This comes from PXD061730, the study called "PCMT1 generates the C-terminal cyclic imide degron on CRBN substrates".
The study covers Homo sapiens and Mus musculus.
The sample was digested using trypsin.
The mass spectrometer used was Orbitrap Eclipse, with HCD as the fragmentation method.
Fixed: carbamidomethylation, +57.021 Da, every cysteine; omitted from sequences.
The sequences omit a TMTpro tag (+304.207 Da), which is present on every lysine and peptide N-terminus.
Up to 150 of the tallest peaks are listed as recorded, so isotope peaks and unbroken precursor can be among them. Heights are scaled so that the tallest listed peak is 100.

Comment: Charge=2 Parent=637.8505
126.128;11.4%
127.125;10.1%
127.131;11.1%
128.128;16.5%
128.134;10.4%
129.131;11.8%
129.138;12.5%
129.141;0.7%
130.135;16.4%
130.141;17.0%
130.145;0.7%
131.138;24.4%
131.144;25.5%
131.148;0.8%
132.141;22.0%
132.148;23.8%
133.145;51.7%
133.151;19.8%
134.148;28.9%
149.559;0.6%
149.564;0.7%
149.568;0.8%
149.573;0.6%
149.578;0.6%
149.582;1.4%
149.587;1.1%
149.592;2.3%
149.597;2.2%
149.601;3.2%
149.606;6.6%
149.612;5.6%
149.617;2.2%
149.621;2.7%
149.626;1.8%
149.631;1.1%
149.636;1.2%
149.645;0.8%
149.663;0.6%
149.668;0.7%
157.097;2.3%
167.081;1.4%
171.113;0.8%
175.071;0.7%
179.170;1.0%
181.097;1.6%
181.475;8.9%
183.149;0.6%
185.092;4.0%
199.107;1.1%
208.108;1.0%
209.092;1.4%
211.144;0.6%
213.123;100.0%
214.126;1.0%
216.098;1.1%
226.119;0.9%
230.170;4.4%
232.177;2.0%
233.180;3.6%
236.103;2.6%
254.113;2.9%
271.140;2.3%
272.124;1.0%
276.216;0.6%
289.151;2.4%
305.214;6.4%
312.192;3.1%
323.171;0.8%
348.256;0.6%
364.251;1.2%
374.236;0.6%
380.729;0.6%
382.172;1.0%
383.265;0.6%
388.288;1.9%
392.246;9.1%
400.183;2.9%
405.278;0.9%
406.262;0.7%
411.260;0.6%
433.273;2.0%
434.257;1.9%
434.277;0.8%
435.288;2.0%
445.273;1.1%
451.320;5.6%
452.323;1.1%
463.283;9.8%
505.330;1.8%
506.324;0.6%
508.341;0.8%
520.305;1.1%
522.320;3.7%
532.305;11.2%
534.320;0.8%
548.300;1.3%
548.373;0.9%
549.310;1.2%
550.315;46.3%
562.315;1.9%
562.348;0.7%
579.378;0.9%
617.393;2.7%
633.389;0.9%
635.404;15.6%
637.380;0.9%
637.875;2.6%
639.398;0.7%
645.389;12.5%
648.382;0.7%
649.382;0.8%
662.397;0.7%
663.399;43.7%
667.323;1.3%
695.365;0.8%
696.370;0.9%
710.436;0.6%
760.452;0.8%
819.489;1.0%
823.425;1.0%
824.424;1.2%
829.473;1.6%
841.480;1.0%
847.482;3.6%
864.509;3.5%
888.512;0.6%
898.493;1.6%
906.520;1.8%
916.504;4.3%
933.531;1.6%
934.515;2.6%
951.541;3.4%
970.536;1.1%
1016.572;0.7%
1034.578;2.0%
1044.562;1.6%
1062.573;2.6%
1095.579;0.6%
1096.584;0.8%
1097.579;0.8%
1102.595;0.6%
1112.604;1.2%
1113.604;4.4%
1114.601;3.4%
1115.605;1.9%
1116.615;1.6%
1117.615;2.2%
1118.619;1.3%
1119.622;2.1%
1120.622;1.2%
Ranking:
* SASLPSSQPP | 99%
Modifications: only the fixed ones
Calculated monoisotopic mass: 1273.6839 Da
Precursor error: +2.0 ppm
Backbone bonds with an ion: 8 of 9
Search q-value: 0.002
Organism: Mus musculus
Cleavage: one end was not made by the enzyme
Residues whose order the peaks leave open: none
Annotated peaks: 213.12 (y2+ +PP); 392.25 (b1+ +S); 463.28 (b2+ +A); 550.32 (b3+ +S); 663.40 (b4+ +L); 760.45 (b5+ +P); 847.48 (b6+ +S); 934.52 (b7+ +S); 1062.57 (b8+ +Q); 323.17 (y3-H2O+); 445.27 (b2-H2O+); 532.31 (b3-H2O+); 645.39 (b4-H2O+); 829.47 (b6-H2O+); 916.50 (b7-H2O+); 1044.56 (b8-H2O+); 364.25 (a1+); 435.29 (a2+); 522.32 (a3+); 635.40 (a4+); 819.49 (a6+); 906.52 (a7+); 1034.58 (a8+); 157.10 (internal PS-CO); 167.08 (internal PS-H2O); 175.07 (internal SS); 183.15 (internal LP-CO); 185.09 (internal PS); 211.14 (internal LP); 216.10 (internal SQ); 226.12 (internal QP); 254.11 (internal PSS-H2O); 272.12 (internal PSS); 400.18 (internal PSSQ); 305.21 (cleaved tag); 126.13 (reporter ion); 127.13 (reporter ion); 127.13 (reporter ion); 128.13 (reporter ion); 128.13 (reporter ion); 129.13 (reporter ion); 129.14 (reporter ion); 129.14 (reporter ion); 130.14 (reporter ion); 130.14 (reporter ion); 130.15 (reporter ion); 131.14 (reporter ion); 131.14 (reporter ion); 131.15 (reporter ion); 132.14 (reporter ion); 132.15 (reporter ion); 133.15 (reporter ion); 133.15 (reporter ion); 134.15 (reporter ion); 214.13 (y2+ isotope)